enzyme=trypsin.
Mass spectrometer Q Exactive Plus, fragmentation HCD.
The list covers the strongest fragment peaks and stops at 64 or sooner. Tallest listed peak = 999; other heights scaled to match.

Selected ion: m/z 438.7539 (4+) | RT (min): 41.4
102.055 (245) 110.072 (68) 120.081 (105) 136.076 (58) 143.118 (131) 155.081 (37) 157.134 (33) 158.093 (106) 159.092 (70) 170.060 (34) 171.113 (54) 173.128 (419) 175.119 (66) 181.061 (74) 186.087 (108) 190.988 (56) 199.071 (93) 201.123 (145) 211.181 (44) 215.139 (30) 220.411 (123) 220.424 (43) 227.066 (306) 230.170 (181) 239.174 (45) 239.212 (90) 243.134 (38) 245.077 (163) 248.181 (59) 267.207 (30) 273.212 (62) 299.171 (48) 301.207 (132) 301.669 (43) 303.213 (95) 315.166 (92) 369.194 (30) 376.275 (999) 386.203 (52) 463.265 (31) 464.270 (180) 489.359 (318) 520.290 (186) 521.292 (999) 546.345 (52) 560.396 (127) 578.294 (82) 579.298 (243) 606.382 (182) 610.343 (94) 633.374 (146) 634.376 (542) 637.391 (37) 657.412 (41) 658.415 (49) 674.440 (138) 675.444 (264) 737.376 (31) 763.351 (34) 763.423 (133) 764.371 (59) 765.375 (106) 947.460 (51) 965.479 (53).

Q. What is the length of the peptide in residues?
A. Peptide length = 12 residues.

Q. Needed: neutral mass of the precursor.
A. Applying (m/z − 1.00728) × 4 yields 1750.986 Da.

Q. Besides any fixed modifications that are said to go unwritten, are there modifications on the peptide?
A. Yes (a TMT 6/10/11-plex tag on the N-terminus and a TMT 6/10/11-plex tag on K12).

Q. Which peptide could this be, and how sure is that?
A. [TMT6plex]-AYGLEDSINAIK[TMT6plex] - 99%

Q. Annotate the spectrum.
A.
m/z 376.275: y1
m/z 521.292: b3
m/z 634.376: b4
m/z 173.128: internal SI-28
m/z 489.359: y2
m/z 227.066: internal ED-18
m/z 102.055: imm(E)
m/z 606.382: a4
m/z 230.170: tag ion
m/z 464.270: b2
m/z 245.077: internal ED
m/z 201.123: internal SI
m/z 674.440: y4
m/z 763.423: b5
m/z 301.207: b1
m/z 143.118: internal GL-28
m/z 560.396: y3
m/z 186.087: internal NA
m/z 158.093: internal NA-28
m/z 315.166: internal SIN
m/z 273.212: a1
m/z 136.076: imm(Y)
m/z 171.113: internal GL
m/z 965.479: b7
m/z 386.203: internal SINA
m/z 947.460: b7-18
m/z 299.171: internal INA
m/z 657.412: y4-17
m/z 243.134: internal LE
m/z 215.139: internal LE-28

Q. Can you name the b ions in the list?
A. b1, b2, b3, b4, b5 and b7.